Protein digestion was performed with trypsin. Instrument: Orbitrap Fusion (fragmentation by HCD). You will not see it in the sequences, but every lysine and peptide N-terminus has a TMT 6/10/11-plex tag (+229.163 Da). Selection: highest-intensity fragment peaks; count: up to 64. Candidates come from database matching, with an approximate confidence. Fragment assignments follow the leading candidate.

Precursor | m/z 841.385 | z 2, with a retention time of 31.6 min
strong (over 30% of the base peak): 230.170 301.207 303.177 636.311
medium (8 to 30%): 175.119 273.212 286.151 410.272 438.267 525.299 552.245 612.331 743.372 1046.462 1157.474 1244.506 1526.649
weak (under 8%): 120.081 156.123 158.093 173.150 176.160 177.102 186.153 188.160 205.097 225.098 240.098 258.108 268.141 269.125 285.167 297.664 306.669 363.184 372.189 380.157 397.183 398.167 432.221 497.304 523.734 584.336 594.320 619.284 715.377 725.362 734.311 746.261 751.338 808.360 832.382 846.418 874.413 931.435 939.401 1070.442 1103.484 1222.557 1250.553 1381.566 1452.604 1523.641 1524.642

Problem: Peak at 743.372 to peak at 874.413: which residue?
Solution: Taking the difference yields 131.041, in agreement with methionine (M), residue mass 131.040.

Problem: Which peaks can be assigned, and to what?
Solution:
y1: 175.119
y2: 303.177
y3: 432.221
y5: 636.311
y6: 751.338
y7: 808.360
y8: 939.401
y9: 1070.442
y10: 1157.474
y11: 1244.506
y12: 1381.566
b1: 301.207
b2: 438.267
b3: 525.299
b4: 612.331
b5: 743.372
b6: 874.413
b7: 931.435
b8: 1046.462
b8^2: 523.734
b9: 1103.484
b9^2: 552.245
b10: 1250.553
y1-NH3: 158.093
y2-H2O: 285.167
y2-NH3: 286.151
y5-NH3: 619.284
y6-NH3: 734.311
b4-H2O: 594.320
b5-H2O: 725.362
a1: 273.212
a2: 410.272
a3: 497.304
a4: 584.336
a5: 715.377
a6: 846.418
a10: 1222.557
precursor-H2O^2: 832.382
int(GF-CO): 177.102
int(GF): 205.097
int(HS): 225.098
int(EQ-H2O): 240.098
int(EQ): 258.108
immonium F: 120.081
cleaved tag: 230.170

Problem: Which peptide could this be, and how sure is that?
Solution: AHSSMMGDGFEQR (almost certain, 99%)

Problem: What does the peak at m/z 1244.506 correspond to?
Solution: m/z 1244.506 = y11; the last 11 residues (SSMMGDGFEQR), charge 1+.

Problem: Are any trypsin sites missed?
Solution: No site was missed.